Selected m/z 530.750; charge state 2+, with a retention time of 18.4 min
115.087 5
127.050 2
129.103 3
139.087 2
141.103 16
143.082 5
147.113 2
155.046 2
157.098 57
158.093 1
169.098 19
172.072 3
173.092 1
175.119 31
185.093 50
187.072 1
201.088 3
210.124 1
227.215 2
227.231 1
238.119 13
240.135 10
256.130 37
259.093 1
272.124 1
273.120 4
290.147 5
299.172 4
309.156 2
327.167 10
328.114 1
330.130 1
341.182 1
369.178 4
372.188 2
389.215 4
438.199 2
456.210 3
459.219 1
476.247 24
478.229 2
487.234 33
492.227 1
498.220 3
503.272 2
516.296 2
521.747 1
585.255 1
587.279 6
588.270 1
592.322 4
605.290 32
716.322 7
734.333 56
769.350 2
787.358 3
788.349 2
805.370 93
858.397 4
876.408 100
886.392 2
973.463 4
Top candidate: SPAAEESVDR (almost certain, 99%)
Modified residues: none
Calculated mass: 1059.4833 Da
Share of listed intensity explained: 95%
Cleavages seen: 9 of 9
Organism: Danio rerio
Precursor neutral mass: 1059.485 Da
Peak assignments: 115.087 int AA-CO, 141.103 int PA-CO, 143.082 int AA, 157.098 a2+, 158.093 y1-NH3+, 169.098 int PA, 173.092 int AE-CO, 175.119 y1+, 185.093 b2+, 201.088 int AE, 238.119 b3-H2O+, 240.135 int PAA, 256.130 b3+, 259.093 int EE, 272.124 int AAE, 273.120 y2-NH3+, 290.147 y2+, 299.172 a4+, 309.156 b4-H2O+, 327.167 b4+, 330.130 int AEE, 369.178 int PAAE, 372.188 y3-NH3+, 389.215 y3+, 438.199 b5-H2O+, 456.210 b5+, 459.219 y4-NH3+, 476.247 y4+, 478.229 y9-H2O++, 487.234 y9++, 498.220 int PAAEE, 521.747 parent-H2O++, 585.255 b6+, 587.279 y5-H2O+, 588.270 y5-NH3+, 605.290 y5+, 716.322 y6-H2O+, 734.333 y6+, 787.358 y7-H2O+, 788.349 y7-NH3+, 805.370 y7+, 858.397 y8-H2O+, 876.408 y8+, 973.463 y9+

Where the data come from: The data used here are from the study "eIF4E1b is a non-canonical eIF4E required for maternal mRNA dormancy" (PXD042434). Sample origin: Danio rerio. The protease used was trypsin. Dissociation method: HCD.